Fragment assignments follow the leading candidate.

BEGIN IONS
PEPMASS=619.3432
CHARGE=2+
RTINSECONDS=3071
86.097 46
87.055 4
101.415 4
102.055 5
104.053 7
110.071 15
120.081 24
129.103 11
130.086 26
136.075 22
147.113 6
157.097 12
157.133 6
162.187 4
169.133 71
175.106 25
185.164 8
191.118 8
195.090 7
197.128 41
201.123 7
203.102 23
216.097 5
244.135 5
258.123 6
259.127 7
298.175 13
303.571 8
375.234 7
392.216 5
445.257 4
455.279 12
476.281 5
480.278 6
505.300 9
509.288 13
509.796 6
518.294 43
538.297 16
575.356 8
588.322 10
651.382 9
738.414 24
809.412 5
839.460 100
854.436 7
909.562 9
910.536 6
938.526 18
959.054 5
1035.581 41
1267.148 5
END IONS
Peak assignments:
immonium L/I 86.097
immonium Y 136.075
int(PV-CO) 169.133
a2 175.106
int(PV) 197.128
int(VT) 201.123
b2 203.102
int(TPV) 298.175
y3 375.234
y9-H2O^2 509.288
y9^2 518.294
y4 538.297
y5 651.382
y6 738.414
y7 839.460
y8 938.526
y9 1035.581
Rank 1: TTPVTSLYSLR
Certainty: secure
Alternative assignments: none
Molecular formula: C55H92N14O18; Matched intensity: 65%; Bond coverage: 7 of 10; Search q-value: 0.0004; Protein: Alanine--glyoxylate aminotransferase (AGXT, A7MBF1); Position in protein: 285-295; Species: Bos taurus; Order not shown by the fragments: S9-R11

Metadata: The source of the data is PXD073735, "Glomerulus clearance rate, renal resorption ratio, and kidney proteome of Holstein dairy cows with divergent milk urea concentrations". Taxon: Bos taurus. The sample: strain: German Holstein; material: kidney cortex and medulla; medium: total mixed ration, 15% crude protein. Proteolysis was carried out with trypsin. Instrument used: Q Exactive HF.